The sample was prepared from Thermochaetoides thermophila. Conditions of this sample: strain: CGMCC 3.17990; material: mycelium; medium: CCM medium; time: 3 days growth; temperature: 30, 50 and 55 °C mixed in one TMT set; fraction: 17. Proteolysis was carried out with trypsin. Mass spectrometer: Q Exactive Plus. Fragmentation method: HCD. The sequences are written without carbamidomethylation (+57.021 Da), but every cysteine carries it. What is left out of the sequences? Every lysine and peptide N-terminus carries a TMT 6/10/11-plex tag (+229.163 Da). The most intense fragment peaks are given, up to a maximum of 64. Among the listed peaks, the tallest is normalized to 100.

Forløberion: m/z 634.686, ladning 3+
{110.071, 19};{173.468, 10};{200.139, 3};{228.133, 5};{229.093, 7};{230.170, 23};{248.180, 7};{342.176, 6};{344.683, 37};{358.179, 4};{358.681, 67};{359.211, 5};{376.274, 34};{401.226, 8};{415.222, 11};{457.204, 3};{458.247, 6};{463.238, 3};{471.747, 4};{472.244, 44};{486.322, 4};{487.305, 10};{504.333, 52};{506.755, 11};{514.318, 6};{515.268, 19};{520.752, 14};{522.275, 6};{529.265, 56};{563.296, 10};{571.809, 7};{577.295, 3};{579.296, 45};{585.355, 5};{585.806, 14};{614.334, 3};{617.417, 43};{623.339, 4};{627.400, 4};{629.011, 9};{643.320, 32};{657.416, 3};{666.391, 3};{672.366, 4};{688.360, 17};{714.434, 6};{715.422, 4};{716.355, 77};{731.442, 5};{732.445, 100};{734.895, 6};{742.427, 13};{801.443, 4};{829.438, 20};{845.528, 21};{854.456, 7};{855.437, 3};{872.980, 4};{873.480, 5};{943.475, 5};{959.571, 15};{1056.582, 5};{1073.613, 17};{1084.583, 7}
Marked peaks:
376.274 → y(1)
504.333 → y(2)
617.417 → y(3)
732.445 → y(4)
845.528 → y(5)
959.571 → y(6)
1073.613 → y(7)
359.211 → b(1)
522.275 → b(2)
579.296 → b(3)
716.355 → b(4)
358.681 → b(4)++
829.438 → b(5)
415.222 → b(5)++
943.475 → b(6)
472.244 → b(6)++
529.265 → b(7)++
585.806 → b(8)++
643.320 → b(9)++
486.322 → y(2)-H2O
487.305 → y(2)-NH3
714.434 → y(4)-H2O
715.422 → y(4)-NH3
1056.582 → y(7)-NH3
463.238 → b(6)-H2O++
520.752 → b(7)-NH3++
577.295 → b(8)-NH3++
688.360 → a(4)
801.443 → a(5)
629.011 → precursor-NH3+++
200.139 → internal-IN-CO
228.133 → internal-IN
229.093 → internal-NN
342.176 → internal-INN
457.204 → internal-NNID
110.071 → imm H
230.170 → tag ion
Peptide: EYGHINNIDIQK
Estimated probability: 99%
Modified residues: only the fixed ones
Monoisotopic mass: 1901.0413 Da
Protein match: U4/U6 snRNA-associated-splicing factor PRP24 (CTHT_0047040, G0S9S9)
Position in protein: 623-634
Organism: Chaetomium thermophilum
Observed mass: 1901.036 Da